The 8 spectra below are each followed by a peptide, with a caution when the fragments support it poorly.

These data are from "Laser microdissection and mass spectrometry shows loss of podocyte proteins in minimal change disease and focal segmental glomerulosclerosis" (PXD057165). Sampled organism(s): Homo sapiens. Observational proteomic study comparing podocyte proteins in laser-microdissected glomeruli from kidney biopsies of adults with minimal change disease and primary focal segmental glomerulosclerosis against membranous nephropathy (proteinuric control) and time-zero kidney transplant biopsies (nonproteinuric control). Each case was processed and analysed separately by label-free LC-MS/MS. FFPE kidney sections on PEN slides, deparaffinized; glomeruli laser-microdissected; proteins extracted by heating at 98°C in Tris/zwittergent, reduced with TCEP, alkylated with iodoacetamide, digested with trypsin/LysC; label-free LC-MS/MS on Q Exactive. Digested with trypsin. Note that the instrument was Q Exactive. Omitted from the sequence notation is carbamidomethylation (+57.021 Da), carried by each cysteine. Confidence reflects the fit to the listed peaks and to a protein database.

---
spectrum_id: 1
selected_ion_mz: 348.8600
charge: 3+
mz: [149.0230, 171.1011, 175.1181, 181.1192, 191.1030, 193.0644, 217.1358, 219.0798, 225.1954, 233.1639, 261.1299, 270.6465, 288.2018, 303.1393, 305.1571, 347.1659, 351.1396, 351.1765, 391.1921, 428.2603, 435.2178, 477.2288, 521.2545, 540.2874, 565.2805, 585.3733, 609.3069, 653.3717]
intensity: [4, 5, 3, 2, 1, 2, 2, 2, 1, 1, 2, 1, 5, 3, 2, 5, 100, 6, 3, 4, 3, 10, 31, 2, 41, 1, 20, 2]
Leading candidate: FIMLHDIR
Posterior probability: 90%
Matched intensity: 5% | Bond coverage: 4 of 7 | Protein match: Trafficking protein particle complex subunit 2 (TRAPPC2, P0DI81) | Location: 83-90 | Measured neutral mass: 1043.558 Da
Fragment annotation:
175.1181  y1
233.1639  a2
270.6465  y4^2
288.2018  y2
540.2874  y4
653.3717  y5

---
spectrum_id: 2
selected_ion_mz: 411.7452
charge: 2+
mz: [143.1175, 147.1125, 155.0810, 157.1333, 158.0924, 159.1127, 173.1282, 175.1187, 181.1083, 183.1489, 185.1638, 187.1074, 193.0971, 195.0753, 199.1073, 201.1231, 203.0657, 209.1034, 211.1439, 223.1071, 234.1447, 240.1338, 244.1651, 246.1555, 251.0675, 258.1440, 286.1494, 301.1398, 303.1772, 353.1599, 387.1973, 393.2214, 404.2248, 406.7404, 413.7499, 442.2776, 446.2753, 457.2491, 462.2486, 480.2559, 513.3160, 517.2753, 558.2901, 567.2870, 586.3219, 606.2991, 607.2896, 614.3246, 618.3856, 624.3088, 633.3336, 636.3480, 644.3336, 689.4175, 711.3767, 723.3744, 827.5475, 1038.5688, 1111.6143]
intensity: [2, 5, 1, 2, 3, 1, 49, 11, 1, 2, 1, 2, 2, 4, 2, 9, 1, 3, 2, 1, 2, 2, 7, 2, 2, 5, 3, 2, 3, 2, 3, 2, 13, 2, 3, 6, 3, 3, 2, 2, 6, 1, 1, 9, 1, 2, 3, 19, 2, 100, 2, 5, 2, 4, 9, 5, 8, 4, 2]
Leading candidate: REPPPVK
Posterior probability: 80%
Close rivals: none of these (20%)
Measured neutral mass: 821.476 Da
Fragment annotation:
147.1125  y1
286.1494  b2
462.2486  b4-H2O
480.2559  b4

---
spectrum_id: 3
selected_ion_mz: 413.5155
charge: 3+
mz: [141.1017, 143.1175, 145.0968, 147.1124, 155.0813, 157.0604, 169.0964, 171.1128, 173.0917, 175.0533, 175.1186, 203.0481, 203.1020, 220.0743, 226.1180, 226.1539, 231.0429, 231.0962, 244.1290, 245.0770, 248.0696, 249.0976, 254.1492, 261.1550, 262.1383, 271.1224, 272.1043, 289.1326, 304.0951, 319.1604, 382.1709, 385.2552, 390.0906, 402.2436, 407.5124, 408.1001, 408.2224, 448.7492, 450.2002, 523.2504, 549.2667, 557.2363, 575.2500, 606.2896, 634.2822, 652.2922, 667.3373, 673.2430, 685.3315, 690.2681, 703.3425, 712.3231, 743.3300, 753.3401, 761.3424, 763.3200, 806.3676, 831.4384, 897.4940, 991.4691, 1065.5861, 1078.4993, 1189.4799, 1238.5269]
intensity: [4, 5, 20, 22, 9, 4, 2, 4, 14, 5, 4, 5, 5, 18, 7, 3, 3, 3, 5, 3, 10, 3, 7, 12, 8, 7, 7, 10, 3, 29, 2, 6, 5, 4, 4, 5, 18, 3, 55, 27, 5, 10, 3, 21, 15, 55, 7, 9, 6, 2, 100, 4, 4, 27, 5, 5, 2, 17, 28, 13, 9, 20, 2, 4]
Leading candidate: CSCKPGVMGDK
Posterior probability: 99%
Matched intensity: 54% | Bond coverage: 10 of 10 | Protein match: Laminin subunit gamma-1 (LAMC1, P11047) | Location: 416-426 | Measured neutral mass: 1237.525 Da
Fragment annotation:
147.1124  y1
155.0813  internal-PG
220.0743  a2
226.1539  internal-KP
244.1290  y2-H2O
248.0696  b2
254.1492  internal-PGV
262.1383  y2
289.1326  internal-CK
304.0951  internal-MGD
319.1604  y3
390.0906  b3-H2O
407.5124  precursor-H2O^3
408.1001  b3
450.2002  y4
549.2667  y5
557.2363  internal-PGVMGD
606.2896  y6
673.2430  b6-NH3
685.3315  y7-H2O
690.2681  b6
703.3425  y7
831.4384  y8
991.4691  y9
1078.4993  y10
1238.5269  precursor

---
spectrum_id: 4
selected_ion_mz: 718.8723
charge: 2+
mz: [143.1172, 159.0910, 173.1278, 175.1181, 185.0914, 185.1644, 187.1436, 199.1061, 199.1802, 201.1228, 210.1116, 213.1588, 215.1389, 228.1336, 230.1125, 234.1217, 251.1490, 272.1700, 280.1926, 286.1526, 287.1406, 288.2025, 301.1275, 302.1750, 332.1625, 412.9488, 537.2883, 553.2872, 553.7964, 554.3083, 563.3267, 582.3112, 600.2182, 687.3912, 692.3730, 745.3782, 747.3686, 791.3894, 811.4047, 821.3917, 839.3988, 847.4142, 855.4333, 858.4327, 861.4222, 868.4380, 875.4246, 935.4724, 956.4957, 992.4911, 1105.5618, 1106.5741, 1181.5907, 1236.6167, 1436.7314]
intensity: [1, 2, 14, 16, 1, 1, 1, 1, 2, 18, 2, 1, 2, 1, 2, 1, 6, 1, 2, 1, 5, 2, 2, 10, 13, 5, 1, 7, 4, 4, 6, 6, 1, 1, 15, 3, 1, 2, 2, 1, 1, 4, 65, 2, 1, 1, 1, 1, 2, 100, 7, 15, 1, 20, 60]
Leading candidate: SLMLHYEFLQR
Posterior probability: 99%
Matched intensity: 80% | Bond coverage: 7 of 10 | Protein match: Complement component C8 beta chain (C8B, P07358) | Location: 310-320 | Measured neutral mass: 1435.730 Da
Fragment annotation:
173.1278  a2
175.1181  y1
201.1228  b2
251.1490  internal-LH
286.1526  y2-NH3
301.1275  internal-HY
332.1625  b3
553.2872  y8^2
554.3083  a5
563.3267  y4
582.3112  b5
692.3730  y5
745.3782  b6
855.4333  y6
992.4911  y7
1105.5618  y8
1236.6167  y9
1436.7314  precursor

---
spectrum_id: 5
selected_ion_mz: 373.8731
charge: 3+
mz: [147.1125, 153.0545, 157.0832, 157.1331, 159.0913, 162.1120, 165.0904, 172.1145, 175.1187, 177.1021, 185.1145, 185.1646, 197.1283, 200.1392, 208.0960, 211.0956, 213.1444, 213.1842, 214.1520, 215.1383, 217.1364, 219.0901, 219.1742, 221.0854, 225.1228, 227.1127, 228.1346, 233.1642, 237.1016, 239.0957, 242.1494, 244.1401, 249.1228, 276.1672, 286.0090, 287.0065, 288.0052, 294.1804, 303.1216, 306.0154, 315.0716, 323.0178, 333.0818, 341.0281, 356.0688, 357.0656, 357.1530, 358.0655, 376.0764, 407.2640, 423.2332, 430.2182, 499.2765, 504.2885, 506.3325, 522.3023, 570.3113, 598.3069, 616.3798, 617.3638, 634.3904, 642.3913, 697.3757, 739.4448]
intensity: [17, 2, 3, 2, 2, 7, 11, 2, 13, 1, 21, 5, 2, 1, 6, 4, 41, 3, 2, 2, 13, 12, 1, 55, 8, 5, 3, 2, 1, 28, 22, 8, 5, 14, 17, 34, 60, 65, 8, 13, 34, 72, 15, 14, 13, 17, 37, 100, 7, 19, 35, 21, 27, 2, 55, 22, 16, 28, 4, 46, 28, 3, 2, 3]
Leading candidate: SRWPAVFTR
Posterior probability: 90%
Matched intensity: 15% | Bond coverage: 6 of 8 | Measured neutral mass: 1118.597 Da
Fragment annotation:
159.0913  W immonium
175.1187  y1
227.1127  b2-NH3
244.1401  b2
276.1672  y2
423.2332  y3
430.2182  b3
504.2885  y4-H2O
522.3023  y4
570.3113  a5
598.3069  b5
697.3757  b6

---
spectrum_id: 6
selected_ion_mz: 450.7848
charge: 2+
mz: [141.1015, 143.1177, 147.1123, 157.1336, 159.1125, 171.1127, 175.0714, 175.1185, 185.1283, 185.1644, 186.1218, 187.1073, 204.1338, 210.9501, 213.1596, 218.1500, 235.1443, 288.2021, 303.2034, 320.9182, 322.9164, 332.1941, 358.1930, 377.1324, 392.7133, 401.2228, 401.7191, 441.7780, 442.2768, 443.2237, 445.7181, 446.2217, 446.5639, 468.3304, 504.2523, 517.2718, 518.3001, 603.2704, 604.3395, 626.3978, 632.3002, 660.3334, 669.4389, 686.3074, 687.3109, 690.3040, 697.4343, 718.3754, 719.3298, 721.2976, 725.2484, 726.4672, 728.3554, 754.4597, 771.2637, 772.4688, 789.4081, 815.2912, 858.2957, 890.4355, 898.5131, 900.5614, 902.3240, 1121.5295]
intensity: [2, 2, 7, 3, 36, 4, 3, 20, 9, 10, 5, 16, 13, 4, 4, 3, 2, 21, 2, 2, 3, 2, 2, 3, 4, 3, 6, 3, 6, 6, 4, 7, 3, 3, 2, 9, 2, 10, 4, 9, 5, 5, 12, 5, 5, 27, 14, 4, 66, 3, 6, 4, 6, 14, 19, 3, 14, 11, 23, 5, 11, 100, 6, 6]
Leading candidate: RVLVTGAGK
Posterior probability: 90%
Matched intensity: 32% | Bond coverage: 5 of 8 | Protein match: L-xylulose reductase (DCXR, Q7Z4W1) | Location: 9-17 | Measured neutral mass: 899.555 Da
Fragment annotation:
147.1123  y1
186.1218  y2-H2O
187.1073  y2-NH3
204.1338  y2
332.1941  y4
441.7780  precursor-H2O^2
442.2768  precursor-NH3^2
468.3304  b4
626.3978  b6
669.4389  a7
697.4343  b7
754.4597  b8
900.5614  precursor

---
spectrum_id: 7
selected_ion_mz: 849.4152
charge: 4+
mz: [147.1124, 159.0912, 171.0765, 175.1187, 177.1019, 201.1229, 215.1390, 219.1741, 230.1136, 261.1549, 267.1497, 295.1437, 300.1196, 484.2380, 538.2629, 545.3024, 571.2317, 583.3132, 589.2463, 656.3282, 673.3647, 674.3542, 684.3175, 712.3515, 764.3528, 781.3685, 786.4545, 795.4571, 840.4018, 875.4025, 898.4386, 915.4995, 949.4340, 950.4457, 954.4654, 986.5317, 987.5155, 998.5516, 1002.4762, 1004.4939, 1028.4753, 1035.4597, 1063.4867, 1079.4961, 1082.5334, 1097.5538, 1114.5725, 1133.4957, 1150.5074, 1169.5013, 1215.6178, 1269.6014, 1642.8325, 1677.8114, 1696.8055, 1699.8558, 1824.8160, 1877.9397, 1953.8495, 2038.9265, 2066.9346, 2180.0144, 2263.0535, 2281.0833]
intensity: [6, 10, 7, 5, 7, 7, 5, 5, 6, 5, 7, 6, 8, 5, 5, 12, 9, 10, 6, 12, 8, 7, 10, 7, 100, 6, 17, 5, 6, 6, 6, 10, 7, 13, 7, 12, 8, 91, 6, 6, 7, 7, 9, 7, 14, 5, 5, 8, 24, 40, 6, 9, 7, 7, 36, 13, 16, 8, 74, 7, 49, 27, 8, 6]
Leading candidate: LKNSCISEEERDAYEELLTQAEIQGNINK
Posterior probability: 90%
Matched intensity: 34% | Bond coverage: 13 of 28 | Protein match: Ras GTPase-activating-like protein IQGAP2 (IQGAP2, Q13576) | Location: 272-300 | Measured neutral mass: 3393.632 Da
Fragment annotation:
147.1124  y1
261.1549  y2
545.3024  y5
656.3282  y6-NH3
673.3647  y6
786.4545  y7
915.4995  y8
986.5317  y9
1097.5538  y10-NH3
1114.5725  y10
1215.6178  y11
1699.8558  y15
1824.8160  b15
1953.8495  b16
2038.9265  a17
2066.9346  b17
2180.0144  b18
2263.0535  b19-H2O
2281.0833  b19

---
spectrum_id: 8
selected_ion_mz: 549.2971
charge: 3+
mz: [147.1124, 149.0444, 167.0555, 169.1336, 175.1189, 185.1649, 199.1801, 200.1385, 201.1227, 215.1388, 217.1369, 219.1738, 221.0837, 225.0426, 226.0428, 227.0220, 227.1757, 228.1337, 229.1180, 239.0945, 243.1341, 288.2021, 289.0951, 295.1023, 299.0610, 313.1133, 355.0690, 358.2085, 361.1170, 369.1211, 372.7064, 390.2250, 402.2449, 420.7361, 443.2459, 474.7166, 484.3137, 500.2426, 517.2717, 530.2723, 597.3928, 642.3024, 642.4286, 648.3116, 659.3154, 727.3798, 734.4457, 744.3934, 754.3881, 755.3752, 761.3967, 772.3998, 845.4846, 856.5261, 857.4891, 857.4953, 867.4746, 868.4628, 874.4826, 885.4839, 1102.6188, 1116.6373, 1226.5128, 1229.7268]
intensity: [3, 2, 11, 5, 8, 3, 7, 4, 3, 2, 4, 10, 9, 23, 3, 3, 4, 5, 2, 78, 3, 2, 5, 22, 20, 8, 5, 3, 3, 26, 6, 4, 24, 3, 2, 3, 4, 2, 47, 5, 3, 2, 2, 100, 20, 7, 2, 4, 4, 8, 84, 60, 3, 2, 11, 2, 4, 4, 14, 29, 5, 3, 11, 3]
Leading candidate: CQKLELLLMDNLR
Posterior probability: 99%
Matched intensity: 61% | Bond coverage: 10 of 12 | Protein match: Integrin alpha-3 (ITGA3, P26006) | Location: 550-562 | Measured neutral mass: 1644.869 Da
Fragment annotation:
175.1189  y1
199.1801  internal-LL-CO
200.1385  internal-NL-CO
215.1388  internal-LE-CO
227.1757  internal-LL
228.1337  internal-NL
243.1341  internal-LE
288.2021  y2
289.0951  b2
361.1170  internal-MDN
402.2449  y3
443.2459  b7^2
484.3137  internal-KLEL
500.2426  y4-NH3
517.2717  y4
530.2723  b4
648.3116  y5
659.3154  b5
727.3798  b12-H2O^2
754.3881  b6-H2O
755.3752  b6-NH3
761.3967  y6
772.3998  b6
857.4891  a7
867.4746  b7-H2O
868.4628  b7-NH3
874.4826  y7
885.4839  b7